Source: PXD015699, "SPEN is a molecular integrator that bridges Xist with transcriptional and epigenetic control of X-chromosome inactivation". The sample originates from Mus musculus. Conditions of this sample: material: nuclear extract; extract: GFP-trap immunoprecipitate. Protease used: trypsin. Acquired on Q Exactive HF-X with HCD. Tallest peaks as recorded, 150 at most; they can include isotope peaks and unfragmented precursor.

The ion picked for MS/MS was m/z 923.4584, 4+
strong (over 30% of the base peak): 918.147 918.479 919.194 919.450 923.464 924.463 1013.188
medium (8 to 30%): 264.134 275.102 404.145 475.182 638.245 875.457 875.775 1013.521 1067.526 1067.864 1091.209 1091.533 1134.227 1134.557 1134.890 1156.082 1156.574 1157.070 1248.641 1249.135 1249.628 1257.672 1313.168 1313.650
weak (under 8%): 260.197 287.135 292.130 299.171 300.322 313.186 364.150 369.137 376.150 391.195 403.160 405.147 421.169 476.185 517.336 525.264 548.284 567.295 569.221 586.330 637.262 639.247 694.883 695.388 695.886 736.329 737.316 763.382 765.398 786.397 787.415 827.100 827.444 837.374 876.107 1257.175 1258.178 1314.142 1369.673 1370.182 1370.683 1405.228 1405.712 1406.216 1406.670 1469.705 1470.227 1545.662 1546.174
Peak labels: y2 +LK (260.197), y4 +EK (517.336), y12^2 (694.883), y20^2 (1156.082), y22^2 +GK (1248.641), y23^2 +E (1313.168), y23^3 (875.775), y24^2 +L (1369.673), y25^2 +A (1405.228), b2 +QY (292.130), b3 +E (421.169), y10-NH3^2 (586.330), b2-NH3 (275.102), b3-H2O (403.160), b3-NH3 (404.145), b4-NH3 (475.182), b5-H2O (637.262), b5-NH3 (638.245), b6-H2O (736.329), b6-NH3 (737.316), b13-H2O^2 (763.382), b25-NH3^2 (1406.670), a2 (264.134), prec-NH3^4 (919.194), prec^4 (923.464), internal-VQA (299.171), internal-QAL (313.186), internal-YEA (364.150), b3-NH3 M+1 (405.147), b4-NH3 M+1 (476.185), b5-NH3 M+1 (639.247), y12^2 M+1 (695.388), y12^2 M+2 (695.886), y23^3 M+1 (876.107), prec-NH3^4 M+1 (919.450), y20^2 M+1 (1156.574), y20^2 M+2 (1157.070), y22^2 M+1 (1249.135), y22^2 M+2 (1249.628), y24^2 M+1 (1370.182), y24^2 M+2 (1370.683)
Proposed peptide: QYEAYVQALEGKYTDLNSNDVTGLRESEEKLK, probable, 90%
Modifications: none
Molecular formula: C160H252N42O58
Cleavages seen: 10 of 31
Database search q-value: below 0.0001
Source protein: Pre-mRNA-splicing regulator WTAP (Wtap, Q9ER69)
Protein positions: 32-63
Organism: Mus musculus
Precursor neutral mass: 3689.804 Da
Order taken from the database: Q1-Y2, A4-Q7, G11-K12, Y13-D20, V21-E28, E29-K30, L31-K32